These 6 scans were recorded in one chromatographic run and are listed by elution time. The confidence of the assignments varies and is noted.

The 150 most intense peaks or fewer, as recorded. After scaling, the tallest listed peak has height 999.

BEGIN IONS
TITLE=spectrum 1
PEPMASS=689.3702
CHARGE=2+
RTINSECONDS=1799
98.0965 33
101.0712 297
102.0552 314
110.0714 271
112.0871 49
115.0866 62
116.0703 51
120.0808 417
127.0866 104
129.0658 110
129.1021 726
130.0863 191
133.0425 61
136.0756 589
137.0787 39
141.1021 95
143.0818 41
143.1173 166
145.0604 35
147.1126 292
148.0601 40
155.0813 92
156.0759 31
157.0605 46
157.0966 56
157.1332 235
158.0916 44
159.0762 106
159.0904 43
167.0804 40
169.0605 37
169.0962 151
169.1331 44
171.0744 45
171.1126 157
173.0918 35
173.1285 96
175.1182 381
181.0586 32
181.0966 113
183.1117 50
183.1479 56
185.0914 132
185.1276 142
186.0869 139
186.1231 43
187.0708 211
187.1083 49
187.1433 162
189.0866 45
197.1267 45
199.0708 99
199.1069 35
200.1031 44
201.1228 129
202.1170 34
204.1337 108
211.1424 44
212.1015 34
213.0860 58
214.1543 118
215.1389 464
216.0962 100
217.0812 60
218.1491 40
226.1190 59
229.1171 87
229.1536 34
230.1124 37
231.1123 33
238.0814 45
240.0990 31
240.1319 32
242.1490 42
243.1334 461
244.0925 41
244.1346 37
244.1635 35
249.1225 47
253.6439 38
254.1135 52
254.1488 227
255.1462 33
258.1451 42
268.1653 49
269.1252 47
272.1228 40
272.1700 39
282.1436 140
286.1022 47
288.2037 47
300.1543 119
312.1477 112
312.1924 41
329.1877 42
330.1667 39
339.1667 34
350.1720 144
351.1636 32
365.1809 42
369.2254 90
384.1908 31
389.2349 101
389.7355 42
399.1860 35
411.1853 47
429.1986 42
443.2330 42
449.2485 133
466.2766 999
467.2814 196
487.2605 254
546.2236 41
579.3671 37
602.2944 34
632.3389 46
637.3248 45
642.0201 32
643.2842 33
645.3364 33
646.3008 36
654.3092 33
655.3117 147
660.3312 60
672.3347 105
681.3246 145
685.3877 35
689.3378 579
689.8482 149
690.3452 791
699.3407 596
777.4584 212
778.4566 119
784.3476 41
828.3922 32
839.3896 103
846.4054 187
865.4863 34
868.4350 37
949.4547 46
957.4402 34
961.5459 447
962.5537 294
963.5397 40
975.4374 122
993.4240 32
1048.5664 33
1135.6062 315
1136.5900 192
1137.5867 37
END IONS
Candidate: IESSPSPTIPPPR, 99%
Molecular formula: C61H100N16O20
Explained intensity: 29%
Identified fragments: immonium E = 102.0552, immonium R-NH3 = 112.0871, y1-NH3 = 158.0916, y1 = 175.1182, a2 = 215.1389, b2 = 243.1334, b2 13C = 244.1346, internal SSP-H2O = 254.1135, y2-NH3 = 255.1462, internal SSP = 272.1228, y2 = 272.1700, internal PSP = 282.1436, internal PTI = 312.1924, b3 = 330.1667, y3 = 369.2254, y7++ = 389.2349, y7++ 13C = 389.7355, b4-H2O = 399.1860, y4-NH3 = 449.2485, y4 = 466.2766, y4 13C = 467.2814, y5 = 579.3671, y7 = 777.4584, y7 13C = 778.4566, y9 = 961.5459, y9 13C = 962.5537, y10 = 1048.5664, y11 = 1135.6062

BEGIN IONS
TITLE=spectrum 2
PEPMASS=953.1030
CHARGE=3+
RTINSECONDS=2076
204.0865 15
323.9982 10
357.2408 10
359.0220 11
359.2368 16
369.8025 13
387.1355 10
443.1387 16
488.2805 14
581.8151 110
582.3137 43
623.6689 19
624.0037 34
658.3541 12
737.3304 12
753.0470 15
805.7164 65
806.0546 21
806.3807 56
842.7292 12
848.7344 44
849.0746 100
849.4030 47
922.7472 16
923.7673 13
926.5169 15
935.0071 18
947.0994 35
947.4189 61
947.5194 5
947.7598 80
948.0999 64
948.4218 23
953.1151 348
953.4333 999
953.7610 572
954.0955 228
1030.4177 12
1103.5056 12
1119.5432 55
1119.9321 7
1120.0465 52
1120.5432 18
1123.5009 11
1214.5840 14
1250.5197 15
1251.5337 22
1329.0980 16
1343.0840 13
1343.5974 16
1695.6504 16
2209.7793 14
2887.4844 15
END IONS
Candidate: (pyro)-QSDEC(cam)PC(cam)EPLQRPDRFNKEELAR, 60%
Identified fragments: y3 = 359.2368, b4 = 443.1387, y4 = 488.2805, y9++ = 581.8151, y9++ 13C = 582.3137, y20+++ = 848.7344, y20+++ 13C = 849.0746, y20+++ 13C2 = 849.4030, y15++ = 935.0071, precursor-H2O+++ = 947.0994, precursor-NH3+++ = 947.4189, precursor-NH3+++ 13C = 947.7598, precursor-NH3+++ 13C2 = 948.0999, y18-NH3++ = 1119.5432, y18-NH3++ 13C = 1120.0465, y18-NH3++ 13C2 = 1120.5432, b14 = 1695.6504

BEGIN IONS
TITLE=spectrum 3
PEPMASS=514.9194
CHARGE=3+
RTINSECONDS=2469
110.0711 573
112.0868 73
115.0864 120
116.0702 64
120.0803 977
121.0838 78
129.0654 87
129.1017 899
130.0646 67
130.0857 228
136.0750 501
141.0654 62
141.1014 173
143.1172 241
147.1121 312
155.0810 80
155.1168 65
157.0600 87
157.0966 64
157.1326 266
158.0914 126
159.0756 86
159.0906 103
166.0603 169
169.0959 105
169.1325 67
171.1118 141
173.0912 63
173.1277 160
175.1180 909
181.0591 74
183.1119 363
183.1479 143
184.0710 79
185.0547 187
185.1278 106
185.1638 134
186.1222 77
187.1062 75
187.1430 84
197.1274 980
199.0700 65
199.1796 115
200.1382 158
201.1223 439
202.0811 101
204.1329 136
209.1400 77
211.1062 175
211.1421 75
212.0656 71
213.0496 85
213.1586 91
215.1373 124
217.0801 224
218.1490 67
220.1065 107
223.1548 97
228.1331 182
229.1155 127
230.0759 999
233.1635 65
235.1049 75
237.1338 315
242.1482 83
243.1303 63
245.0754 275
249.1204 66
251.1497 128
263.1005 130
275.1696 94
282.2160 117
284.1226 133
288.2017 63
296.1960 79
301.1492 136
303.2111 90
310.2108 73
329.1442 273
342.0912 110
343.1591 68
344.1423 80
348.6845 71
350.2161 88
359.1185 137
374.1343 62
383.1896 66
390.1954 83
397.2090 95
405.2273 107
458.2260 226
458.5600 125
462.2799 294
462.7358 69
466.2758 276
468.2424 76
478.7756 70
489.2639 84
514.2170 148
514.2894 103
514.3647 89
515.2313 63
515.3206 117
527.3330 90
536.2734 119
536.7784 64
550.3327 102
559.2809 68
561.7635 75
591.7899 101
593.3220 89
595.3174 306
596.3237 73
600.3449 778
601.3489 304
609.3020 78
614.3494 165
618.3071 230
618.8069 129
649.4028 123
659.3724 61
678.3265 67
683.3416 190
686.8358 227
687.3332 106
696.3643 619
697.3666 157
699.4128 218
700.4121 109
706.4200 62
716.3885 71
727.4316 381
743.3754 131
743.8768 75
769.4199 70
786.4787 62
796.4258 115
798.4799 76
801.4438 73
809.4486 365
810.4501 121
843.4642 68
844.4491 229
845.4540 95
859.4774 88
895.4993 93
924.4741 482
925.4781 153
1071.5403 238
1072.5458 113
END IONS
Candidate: LNDEFDLTEYKR, 99%
Molecular formula: C68H103N17O24
Explained intensity: 27%
Identified fragments: immonium R-NH3 = 112.0868, immonium F = 120.0803, immonium F 13C = 121.0838, immonium Y = 136.0750, y1-NH3 = 158.0914, y1 = 175.1180, a2 = 200.1382, b2-NH3 = 211.1062, b2 = 228.1331, y2 = 303.2111, b3 = 343.1591, y5++ = 348.6845, internal NDE = 359.1185, y6++ = 405.2273, y7++ = 462.7358, y3 = 466.2758, y8++ = 536.2734, y8++ 13C = 536.7784, y9-H2O++ = 591.7899, y4 = 595.3174, y4 13C = 596.3237, y5 = 696.3643, y5 13C = 697.3666, y6 = 809.4486, y6 13C = 810.4501, y7 = 924.4741, y7 13C = 925.4781, y8 = 1071.5403, y8 13C = 1072.5458

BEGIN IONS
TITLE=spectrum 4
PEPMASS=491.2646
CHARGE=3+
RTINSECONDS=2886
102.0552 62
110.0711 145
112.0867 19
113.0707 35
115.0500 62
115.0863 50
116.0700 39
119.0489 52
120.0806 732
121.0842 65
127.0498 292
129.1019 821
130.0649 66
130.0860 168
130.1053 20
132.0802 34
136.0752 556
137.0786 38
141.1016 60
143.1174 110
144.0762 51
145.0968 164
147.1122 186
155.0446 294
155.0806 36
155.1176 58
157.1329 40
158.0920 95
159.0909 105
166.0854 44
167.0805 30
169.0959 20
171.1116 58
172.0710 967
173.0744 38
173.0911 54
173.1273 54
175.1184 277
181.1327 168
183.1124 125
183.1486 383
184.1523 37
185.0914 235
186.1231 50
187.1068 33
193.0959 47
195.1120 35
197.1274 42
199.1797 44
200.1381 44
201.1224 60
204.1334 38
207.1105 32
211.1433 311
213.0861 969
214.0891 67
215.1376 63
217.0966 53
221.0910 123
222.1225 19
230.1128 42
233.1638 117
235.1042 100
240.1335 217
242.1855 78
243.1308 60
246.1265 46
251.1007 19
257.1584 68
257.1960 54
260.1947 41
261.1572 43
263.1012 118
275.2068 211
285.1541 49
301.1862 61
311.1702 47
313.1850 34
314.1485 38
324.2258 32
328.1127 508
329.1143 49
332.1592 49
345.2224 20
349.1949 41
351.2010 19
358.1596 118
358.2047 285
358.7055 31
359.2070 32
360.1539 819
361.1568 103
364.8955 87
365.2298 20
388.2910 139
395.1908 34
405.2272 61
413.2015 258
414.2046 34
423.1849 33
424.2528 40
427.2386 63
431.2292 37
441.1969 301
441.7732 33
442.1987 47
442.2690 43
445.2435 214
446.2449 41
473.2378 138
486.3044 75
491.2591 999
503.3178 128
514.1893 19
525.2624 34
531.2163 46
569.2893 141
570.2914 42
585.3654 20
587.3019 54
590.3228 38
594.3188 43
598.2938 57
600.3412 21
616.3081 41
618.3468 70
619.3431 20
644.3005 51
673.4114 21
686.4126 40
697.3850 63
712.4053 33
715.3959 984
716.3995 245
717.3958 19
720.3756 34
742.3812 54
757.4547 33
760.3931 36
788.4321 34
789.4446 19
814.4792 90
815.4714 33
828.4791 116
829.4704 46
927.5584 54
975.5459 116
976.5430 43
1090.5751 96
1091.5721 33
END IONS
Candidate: GNIPDFIPDDIKK, 99%
Molecular formula: C67H106N16O21
Explained intensity: 51%
Identified fragments: immonium F = 120.0806, immonium F 13C = 121.0842, y1-H2O = 129.1019, y1-NH3 = 130.0860, y1-H2O 13C = 130.1053, a2 = 144.0762, y1 = 147.1122, b2-NH3 = 155.0446, b2 = 172.0710, b2 13C = 173.0744, a3 = 257.1584, y2-H2O = 257.1960, y2 = 275.2068, b3 = 285.1541, internal PDD = 328.1127, internal PDD 13C = 329.1143, y6-H2O++ = 349.1949, y6++ = 358.2047, y6++ 13C = 358.7055, internal PDF = 360.1539, internal PDF 13C = 361.1568, y3 = 388.2910, internal IPDD = 441.1969, internal IPDD 13C = 442.1987, internal IPDF = 473.2378, precursor+++ = 491.2591, y4 = 503.3178, internal PDDIK = 569.2893, internal PDFIP = 570.2914, y10++ = 594.3188, a6 = 616.3081, y5 = 618.3468, b6 = 644.3005, y6-H2O = 697.3850, y6 = 715.3959, y6 13C = 716.3995, y7 = 828.4791, y8 = 975.5459, y8 13C = 976.5430, y9 = 1090.5751, y9 13C = 1091.5721

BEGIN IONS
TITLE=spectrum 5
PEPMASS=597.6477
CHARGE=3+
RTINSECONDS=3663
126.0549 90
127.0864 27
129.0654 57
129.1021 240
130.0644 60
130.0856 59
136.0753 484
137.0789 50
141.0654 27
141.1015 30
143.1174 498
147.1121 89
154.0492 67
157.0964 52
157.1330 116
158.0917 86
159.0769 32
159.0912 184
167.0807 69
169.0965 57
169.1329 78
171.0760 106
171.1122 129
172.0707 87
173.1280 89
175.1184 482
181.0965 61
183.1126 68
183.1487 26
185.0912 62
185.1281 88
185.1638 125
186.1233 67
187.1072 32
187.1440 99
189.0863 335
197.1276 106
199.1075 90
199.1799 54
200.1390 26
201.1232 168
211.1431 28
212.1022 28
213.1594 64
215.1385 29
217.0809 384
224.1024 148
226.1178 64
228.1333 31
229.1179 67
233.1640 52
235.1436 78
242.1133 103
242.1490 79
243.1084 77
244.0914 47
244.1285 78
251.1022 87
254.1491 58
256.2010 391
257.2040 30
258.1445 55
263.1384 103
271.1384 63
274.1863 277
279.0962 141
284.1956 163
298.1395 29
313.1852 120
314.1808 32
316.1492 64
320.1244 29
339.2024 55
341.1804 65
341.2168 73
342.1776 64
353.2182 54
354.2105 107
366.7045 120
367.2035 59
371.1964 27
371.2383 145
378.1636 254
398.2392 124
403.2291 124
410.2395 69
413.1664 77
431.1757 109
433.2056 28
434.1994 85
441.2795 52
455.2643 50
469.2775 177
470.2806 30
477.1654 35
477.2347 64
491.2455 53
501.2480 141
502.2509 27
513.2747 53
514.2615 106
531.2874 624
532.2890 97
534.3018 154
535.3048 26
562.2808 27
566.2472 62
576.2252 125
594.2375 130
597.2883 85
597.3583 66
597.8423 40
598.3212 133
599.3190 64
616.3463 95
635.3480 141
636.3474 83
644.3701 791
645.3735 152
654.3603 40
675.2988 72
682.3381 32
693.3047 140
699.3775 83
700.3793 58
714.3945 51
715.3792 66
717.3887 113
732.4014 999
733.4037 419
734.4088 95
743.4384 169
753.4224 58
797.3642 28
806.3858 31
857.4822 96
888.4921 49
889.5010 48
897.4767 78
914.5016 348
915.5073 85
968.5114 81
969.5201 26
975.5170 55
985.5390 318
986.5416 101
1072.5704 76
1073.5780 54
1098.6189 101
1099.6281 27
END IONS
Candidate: SEVDYVIAGNVIQEVR, 99%
Molecular formula: C78H127N21O27
Explained intensity: 42%
Identified fragments: immonium Y = 136.0753, immonium Y 13C = 137.0789, y1-NH3 = 158.0917, y1 = 175.1184, a2 = 189.0863, b2 = 217.0809, internal IAG = 242.1490, internal AGN = 243.1084, internal GNV = 271.1384, y2 = 274.1863, internal VIA = 284.1956, b3-H2O = 298.1395, b3 = 316.1492, internal VIQ = 341.2168, internal AGNV = 342.1776, internal VDY = 378.1636, y3 = 403.2291, b4-H2O = 413.1664, b4 = 431.1757, internal VDYV = 477.2347, internal DYVI = 491.2455, y4-H2O = 513.2747, y4-NH3 = 514.2615, y4 = 531.2874, y4 13C = 532.2890, a5 = 566.2472, b5-H2O = 576.2252, b5 = 594.2375, y5 = 644.3701, y5 13C = 645.3735, b6-H2O = 675.2988, b6 = 693.3047, y6 = 743.4384, b7 = 806.3858, y7 = 857.4822, y8-NH3 = 897.4767, y8 = 914.5016, y8 13C = 915.5073, y9-NH3 = 968.5114, y9-NH3 13C = 969.5201, y9 = 985.5390, y9 13C = 986.5416, y10 = 1098.6189, y10 13C = 1099.6281

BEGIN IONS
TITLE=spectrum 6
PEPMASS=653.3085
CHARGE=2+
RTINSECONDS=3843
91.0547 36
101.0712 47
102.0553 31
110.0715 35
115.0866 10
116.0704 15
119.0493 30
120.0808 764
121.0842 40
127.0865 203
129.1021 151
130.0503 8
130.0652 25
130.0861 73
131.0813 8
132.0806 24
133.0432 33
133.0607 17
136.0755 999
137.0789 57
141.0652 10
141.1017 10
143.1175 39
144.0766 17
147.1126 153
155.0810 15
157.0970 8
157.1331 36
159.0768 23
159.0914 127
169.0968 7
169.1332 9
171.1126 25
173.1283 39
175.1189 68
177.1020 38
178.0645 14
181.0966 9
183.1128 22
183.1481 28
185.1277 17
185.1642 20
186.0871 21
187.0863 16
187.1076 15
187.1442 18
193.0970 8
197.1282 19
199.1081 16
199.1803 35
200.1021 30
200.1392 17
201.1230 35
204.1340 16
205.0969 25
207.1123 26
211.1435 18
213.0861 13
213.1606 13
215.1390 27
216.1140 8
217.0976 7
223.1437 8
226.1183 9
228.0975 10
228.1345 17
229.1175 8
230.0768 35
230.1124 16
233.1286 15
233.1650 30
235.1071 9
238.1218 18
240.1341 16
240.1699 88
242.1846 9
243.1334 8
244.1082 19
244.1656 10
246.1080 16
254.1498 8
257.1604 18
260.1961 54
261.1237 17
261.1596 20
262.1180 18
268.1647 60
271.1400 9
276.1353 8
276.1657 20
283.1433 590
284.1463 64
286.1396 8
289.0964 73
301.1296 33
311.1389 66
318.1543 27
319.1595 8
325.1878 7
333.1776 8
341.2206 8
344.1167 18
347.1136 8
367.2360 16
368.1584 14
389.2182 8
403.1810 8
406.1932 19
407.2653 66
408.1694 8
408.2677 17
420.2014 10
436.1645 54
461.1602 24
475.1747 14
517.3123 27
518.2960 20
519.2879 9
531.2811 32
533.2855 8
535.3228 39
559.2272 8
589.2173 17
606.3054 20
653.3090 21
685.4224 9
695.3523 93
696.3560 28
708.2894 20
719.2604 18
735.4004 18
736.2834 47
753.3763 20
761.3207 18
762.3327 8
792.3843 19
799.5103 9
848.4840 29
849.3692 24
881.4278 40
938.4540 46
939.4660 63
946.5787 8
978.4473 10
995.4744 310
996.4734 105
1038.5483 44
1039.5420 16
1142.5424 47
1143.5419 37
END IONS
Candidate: YFGGWC(cam)QFLK, 99%
Molecular formula: C64H84N14O14S
Explained intensity: 67%
Identified fragments: immonium Q = 101.0712, immonium F = 120.0808, immonium F 13C = 121.0842, y1-H2O = 129.1021, y1-NH3 = 130.0861, immonium C(cam) = 133.0432, immonium Y = 136.0755, immonium Y 13C = 137.0789, y1 = 147.1126, immonium W = 159.0914, internal FG-CO = 177.1020, internal FG = 205.0969, internal GW-CO = 216.1140, internal FL-CO = 233.1650, y2-H2O = 242.1846, internal GW = 244.1082, y2 = 260.1961, internal FL = 261.1596, internal FGG = 262.1180, internal QF = 276.1353, a2 = 283.1433, a2 13C = 284.1463, internal C(cam)Q = 289.0964, internal GGW = 301.1296, b2 = 311.1389, internal WC(cam) = 347.1136, b3 = 368.1584, internal QFL = 389.2182, y3 = 407.2653, y3 13C = 408.2677, internal C(cam)QF = 436.1645, internal GGWC(cam) = 461.1602, internal WC(cam)Q = 475.1747, y4-H2O = 517.3123, y4-NH3 = 518.2960, y4 = 535.3228, precursor++ = 653.3090, y5 = 695.3523, y5 13C = 696.3560, y6 = 881.4278, y7 = 938.4540, y8-NH3 = 978.4473, y8 = 995.4744, y8 13C = 996.4734, y9 = 1142.5424, y9 13C = 1143.5419

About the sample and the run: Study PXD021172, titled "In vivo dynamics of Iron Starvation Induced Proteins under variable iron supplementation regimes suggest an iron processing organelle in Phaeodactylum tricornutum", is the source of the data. Species: Phaeodactylum tricornutum. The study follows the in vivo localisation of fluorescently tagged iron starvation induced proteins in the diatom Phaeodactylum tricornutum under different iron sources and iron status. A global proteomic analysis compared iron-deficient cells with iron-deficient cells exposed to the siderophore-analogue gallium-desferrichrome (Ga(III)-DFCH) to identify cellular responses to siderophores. Sample conditions: material: cells. Proteolysis: trypsin. Recorded on Q Exactive Plus.